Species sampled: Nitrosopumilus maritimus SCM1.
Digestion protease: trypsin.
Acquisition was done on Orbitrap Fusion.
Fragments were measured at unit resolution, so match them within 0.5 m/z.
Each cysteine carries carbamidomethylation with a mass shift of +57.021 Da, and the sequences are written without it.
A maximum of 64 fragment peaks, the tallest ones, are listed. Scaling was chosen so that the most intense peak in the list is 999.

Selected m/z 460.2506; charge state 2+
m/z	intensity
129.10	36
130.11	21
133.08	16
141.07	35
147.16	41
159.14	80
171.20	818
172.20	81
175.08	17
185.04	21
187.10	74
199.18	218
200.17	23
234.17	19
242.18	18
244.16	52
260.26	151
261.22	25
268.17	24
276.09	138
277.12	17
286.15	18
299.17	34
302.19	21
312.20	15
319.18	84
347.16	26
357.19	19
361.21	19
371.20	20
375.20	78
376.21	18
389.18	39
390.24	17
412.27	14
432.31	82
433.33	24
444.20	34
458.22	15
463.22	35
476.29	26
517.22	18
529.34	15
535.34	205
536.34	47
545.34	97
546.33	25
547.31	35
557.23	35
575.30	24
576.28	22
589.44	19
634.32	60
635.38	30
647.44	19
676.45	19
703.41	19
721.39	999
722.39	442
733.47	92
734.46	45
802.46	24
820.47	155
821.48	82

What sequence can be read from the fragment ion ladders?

The precursor sits at m/z 460.2506 with charge 2+, so the neutral mass is 918.487 Da.

y ions, from the C-terminus, starting at water plus a proton (19.018):
y1 147.16: +128.14 = K/Q
y2 260.26: +113.10 = L/I
y3 375.20: +114.94 = D
y4 535.34: +160.14 = C(+57.02)
y5 634.32: +98.98 = V
y6 721.39: +87.07 = S
y7 820.47: +99.08 = V
Gap between the last y ion and the whole peptide (MH+): 99.02 = V

b ions: N-terminus first, starting mass one proton (1.007):
b2 199.18: +198.17 = maybe P + T, or V + V; order not shown
b(n) 545.34: +346.16 = maybe C(+57.02) + W; order not shown
The whole peptide (MH+ - H2O) lies 356.14 above the last b ion, matching an unassigned stretch

Sequence matched: VVSVCDLK (theoretical mass 918.484 Da). These steps cannot tell L from I or K from Q.

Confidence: confident, 99%
Matched peaks: 129.10 = y1-H2O | 147.16 = y1 | 171.20 = a2 | 199.18 = b2 | 260.26 = y2 | 375.20 = y3 | 376.21 = y3 iso1 | 535.34 = y4 | 536.34 = y4 iso1 | 545.34 = b5 | 546.33 = b5 iso1 | 634.32 = y5 | 635.38 = y5 iso1 | 721.39 = y6 | 722.39 = y6 iso1 | 802.46 = y7-H2O | 820.47 = y7 | 821.48 = y7 iso1